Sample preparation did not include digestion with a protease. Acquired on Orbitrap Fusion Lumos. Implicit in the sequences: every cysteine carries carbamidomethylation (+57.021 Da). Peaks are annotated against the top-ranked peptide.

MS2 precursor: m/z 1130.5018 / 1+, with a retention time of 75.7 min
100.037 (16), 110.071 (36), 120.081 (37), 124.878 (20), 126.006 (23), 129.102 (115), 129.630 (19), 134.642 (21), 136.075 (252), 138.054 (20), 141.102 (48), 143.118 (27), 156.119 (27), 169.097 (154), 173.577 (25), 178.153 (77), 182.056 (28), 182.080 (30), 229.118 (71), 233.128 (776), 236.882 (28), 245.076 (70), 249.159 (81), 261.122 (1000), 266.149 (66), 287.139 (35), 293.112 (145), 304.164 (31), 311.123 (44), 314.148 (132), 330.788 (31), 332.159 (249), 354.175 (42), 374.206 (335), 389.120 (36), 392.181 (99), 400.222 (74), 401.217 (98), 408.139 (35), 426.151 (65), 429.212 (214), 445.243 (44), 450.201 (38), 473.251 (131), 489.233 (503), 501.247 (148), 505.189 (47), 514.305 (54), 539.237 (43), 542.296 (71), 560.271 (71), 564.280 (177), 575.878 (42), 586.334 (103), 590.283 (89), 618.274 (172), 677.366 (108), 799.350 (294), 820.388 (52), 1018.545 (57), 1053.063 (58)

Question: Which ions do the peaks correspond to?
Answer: 136.075 [Imm-Y] | 141.102 [internal PA-CO] | 169.097 [internal PA] | 182.080 [y1] | 229.118 [internal LD] | 233.128 [a2] | 245.076 [internal DE] | 261.122 [b2] | 266.149 [internal PAP] | 293.112 [y2-H2O] | 304.164 [a3] | 311.123 [y2] | 332.159 [b3] | 374.206 [internal PYL] | 392.181 [internal YLD] | 401.217 [a4] | 408.139 [y3-H2O] | 426.151 [y3] | 429.212 [b4] | 445.243 [internal APYL] | 489.233 [internal PYLD] | 539.237 [y4] | 542.296 [internal PAPYL] | 618.274 [internal PYLDE] | 799.350 [y6] | 820.388 [b7]

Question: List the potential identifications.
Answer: YPAPYLDEY - very strong

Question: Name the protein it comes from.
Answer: E3 ubiquitin-protein ligase UBR1 (UBR1, Q8IWV7, Homo sapiens), residues 1687 to 1695.

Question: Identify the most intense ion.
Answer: The ion b2 accounts for m/z 261.122: the first 2 residues (YP), charge 1+.